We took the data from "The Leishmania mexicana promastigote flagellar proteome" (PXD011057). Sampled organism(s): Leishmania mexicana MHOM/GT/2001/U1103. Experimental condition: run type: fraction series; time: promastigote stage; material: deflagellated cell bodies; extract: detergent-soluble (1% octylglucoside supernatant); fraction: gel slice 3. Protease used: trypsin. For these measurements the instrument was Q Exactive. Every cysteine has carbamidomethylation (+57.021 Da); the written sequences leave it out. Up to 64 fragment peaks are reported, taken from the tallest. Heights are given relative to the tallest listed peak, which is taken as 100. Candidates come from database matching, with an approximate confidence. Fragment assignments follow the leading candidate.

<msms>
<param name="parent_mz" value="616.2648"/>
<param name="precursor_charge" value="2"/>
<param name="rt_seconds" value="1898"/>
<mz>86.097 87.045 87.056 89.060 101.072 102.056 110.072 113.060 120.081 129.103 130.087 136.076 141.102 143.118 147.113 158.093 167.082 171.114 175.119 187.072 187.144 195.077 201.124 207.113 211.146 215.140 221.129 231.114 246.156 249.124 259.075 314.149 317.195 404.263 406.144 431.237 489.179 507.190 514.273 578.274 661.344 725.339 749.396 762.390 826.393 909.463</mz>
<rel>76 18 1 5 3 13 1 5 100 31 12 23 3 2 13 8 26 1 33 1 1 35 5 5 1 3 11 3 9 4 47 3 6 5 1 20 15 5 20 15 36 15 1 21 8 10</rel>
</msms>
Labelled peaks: y1 175.119; y2 246.156; y3 317.195; y4 431.237; y5 578.274; y6 725.339; y7 826.393; b2 259.075; b3 406.144; b4 507.190; y1-NH3 158.093; y5-CH4SO 514.273; y6-CH4SO 661.344; y7-CH4SO 762.390; y8-CH4SO 909.463; b2-CH4SO 195.077; b4-H2O 489.179; FT-CO internal 221.129; FT-H2O internal 231.114; FT internal 249.124; imm N 87.056; imm Q 101.072; imm F 120.081
Putative peptide: [Gln->pyro-Glu]-QM[Oxidation]FTFM[Oxidation]NAAR, 99%
Modified residues: cyclisation to pyroglutamate on the N-terminus, oxidation on M2 and oxidation on M6
Chemical formula: C53H78N14O16S2
Calculated mass: 1230.5162 Da
Precursor mass error: -0.9 ppm
Backbone bonds with an ion: 8 of 9
Source protein: Acyl-CoA dehydrogenase (LMXM_28_2510, E9B073)
Protein's organism: Leishmania mexicana
Order not fixed by the main ion series: Q1-M2